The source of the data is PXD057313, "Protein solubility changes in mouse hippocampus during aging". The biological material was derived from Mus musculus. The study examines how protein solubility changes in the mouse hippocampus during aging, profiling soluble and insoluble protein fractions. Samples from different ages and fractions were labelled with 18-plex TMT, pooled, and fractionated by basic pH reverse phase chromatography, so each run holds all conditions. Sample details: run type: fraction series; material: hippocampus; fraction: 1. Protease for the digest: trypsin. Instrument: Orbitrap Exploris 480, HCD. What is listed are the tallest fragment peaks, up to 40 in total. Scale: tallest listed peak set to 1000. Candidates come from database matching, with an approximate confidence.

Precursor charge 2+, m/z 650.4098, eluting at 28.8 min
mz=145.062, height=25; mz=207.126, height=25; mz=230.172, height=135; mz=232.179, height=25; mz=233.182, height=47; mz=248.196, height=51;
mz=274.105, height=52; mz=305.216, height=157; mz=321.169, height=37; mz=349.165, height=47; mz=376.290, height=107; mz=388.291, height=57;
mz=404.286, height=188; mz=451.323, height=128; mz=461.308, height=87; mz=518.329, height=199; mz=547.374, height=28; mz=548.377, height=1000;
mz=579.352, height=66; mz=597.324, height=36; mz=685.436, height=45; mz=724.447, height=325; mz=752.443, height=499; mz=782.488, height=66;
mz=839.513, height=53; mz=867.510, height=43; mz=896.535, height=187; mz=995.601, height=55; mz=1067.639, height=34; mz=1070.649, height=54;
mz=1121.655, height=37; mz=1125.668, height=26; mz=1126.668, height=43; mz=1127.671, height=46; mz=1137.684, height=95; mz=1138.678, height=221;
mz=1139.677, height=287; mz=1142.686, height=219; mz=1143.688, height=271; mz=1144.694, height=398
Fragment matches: 451.323 y1 +K(tmtpro); 548.377 y2 +P; 685.436 y3 +H; 782.488 y4 +P; 839.513 y5 +G; 896.535 y6 +G; 404.286 b1 +(tmtpro)-V; 461.308 b2 +G; 518.329 b3 +G; 752.443 b5 +PH; 376.290 a1; 724.447 a5; 349.165 int(GGPH); 305.216 intact tag
Best match: (tmtpro)-VGGPHPK(tmtpro)
Probability correct: 0.99
Mods: a TMTpro tag on the N-terminus and a TMTpro tag on K7
Elemental formula: C47[13C]14H100N12[15N]4O14
Share of listed intensity explained: 56%
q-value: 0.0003
Protein match: Nectin-1 (Nectin1, Q9JKF6)
Taxon: Mus musculus
Observed mass: 1298.805 Da
Residues the ladder does not order: none